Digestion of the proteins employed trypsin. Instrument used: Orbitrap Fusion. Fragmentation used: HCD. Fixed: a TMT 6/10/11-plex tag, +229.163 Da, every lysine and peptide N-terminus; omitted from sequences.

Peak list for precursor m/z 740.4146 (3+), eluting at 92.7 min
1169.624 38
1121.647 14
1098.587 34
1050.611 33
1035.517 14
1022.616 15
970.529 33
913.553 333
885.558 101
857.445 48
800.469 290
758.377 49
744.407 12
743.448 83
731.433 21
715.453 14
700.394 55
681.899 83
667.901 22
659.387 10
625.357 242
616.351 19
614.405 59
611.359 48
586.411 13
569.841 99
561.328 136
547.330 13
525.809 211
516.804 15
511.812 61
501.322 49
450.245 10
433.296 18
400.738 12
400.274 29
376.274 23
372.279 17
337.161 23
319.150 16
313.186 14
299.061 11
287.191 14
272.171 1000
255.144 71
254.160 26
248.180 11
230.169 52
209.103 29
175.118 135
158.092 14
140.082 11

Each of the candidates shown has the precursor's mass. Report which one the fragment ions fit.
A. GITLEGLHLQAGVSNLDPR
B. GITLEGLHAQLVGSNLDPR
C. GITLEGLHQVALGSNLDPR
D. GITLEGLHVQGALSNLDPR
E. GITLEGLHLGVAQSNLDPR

Best fit: B
The matched b and y ions number 14 for A, 21 for B, 14 for C, 12 for D and 12 for E.

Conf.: very high
Ion assignments:
158.092 → y1-NH3+
175.118 → y1+
209.103 → int HA
230.169 → cleaved tag
254.160 → y2-H2O+
255.144 → y2-NH3+
272.171 → y2+
287.191 → b1+
313.186 → int AQL
337.161 → int HAQ
372.279 → a2+
400.274 → b2+
450.245 → int LHAQ
501.322 → b3+
516.804 → b8-H2O++
525.809 → b8++
561.328 → b9++
586.411 → a4+
614.405 → b4+
616.351 → b10-H2O++
625.357 → b10++
681.899 → b11++
715.453 → a5+
731.433 → b12++
743.448 → b5+
758.377 → y7+
800.469 → b6+
857.445 → y8+
885.558 → a7+
913.553 → b7+
970.529 → y9+
1022.616 → a8+
1050.611 → b8+
1098.587 → y10+
1121.647 → b9+
1169.624 → y11+